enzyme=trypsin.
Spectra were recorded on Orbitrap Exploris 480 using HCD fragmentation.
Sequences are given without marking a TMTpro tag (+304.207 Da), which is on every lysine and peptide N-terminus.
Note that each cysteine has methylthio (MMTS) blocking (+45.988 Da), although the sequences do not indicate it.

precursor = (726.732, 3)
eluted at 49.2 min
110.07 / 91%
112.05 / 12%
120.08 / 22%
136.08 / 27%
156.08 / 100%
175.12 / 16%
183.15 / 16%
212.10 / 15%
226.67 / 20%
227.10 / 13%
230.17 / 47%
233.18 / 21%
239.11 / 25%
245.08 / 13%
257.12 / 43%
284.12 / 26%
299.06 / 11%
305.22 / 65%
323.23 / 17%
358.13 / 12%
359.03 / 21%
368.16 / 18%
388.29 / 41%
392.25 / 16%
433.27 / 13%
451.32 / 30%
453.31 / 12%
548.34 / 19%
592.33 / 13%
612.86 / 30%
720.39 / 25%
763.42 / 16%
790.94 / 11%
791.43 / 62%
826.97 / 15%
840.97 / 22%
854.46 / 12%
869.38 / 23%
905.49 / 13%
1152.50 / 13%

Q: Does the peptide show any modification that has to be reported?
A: Negative.

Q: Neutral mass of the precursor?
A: Mass (neutral) 2177.174 Da, computed as (m/z − 1.00728) × 3.

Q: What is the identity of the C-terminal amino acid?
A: Histidine (H)

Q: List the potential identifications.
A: SGVEKDLDEVLQTH, probability 0.99

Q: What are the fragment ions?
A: [(156.08, "y1"), (257.12, "y2"), (392.25, "b1"), (548.34, "b3"), (612.86, "b6^2"), (791.43, "b9^2"), (840.97, "b10^2"), (239.11, "y2-H2O"), (368.16, "y3-NH3"), (245.08, "internal-DE"), (110.07, "Imm-H"), (305.22, "whole tag")]

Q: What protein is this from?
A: Ribosome maturation protein SBDS (SBDS, Q9Y3A5), residues 41 to 54.

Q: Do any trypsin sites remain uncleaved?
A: After K5; 1 in total.

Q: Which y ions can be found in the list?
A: y1 and y2.

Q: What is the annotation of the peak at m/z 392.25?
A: The ion at m/z 392.25 is b1, corresponding to the first residue (S), charge 1+.